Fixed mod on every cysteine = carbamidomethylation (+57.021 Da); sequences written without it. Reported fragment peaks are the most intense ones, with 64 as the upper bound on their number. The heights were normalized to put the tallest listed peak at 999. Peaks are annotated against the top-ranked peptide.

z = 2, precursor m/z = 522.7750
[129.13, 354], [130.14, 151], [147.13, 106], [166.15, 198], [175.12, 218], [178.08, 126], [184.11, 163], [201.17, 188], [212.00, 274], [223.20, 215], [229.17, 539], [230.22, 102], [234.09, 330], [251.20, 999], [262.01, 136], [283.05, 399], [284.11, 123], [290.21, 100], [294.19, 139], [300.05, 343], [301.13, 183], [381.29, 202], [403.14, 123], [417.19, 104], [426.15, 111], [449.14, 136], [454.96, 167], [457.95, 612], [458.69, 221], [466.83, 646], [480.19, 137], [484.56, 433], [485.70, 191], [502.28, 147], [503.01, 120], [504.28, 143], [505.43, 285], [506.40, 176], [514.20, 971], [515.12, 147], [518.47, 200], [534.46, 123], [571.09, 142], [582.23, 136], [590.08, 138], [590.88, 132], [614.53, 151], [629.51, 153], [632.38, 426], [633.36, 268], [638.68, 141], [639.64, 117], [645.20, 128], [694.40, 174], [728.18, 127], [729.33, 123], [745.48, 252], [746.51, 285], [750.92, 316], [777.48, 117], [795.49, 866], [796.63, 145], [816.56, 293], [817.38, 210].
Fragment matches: 175.12 [y1]; 201.17 [a2]; 229.17 [b2]; 283.05 [b3-NH3]; 300.05 [b3]; 504.28 [y4]; 514.20 [parent-H2O^2]; 632.38 [y5]; 745.48 [y6]; 816.56 [y7]
Candidate: NNALQDTLR
Certainty: near certain, 98%
Modifications: none | Theoretical neutral mass: 1043.5360 Da | Precursor mass error: -0.5 ppm | Matched intensity: 24% | Protein match: Magnesium transport protein CorA (BK022_09005, A0A1S1P6U6) | Residues: 183-191 | Organism: Methylorubrum extorquens | Observed mass: 1043.535 Da | Order not shown by the fragments: D6-L8

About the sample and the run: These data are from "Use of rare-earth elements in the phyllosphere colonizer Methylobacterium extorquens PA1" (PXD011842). Sample from Methylorubrum extorquens PA1. Sample conditions: strain: PA1; material: bacterial cells; setting: in planta (Arabidopsis thaliana phyllosphere). Digested with trypsin. Spectra from Orbitrap Fusion, fragmentation method HCD. The fragment scans are low resolution (about ±0.5 m/z).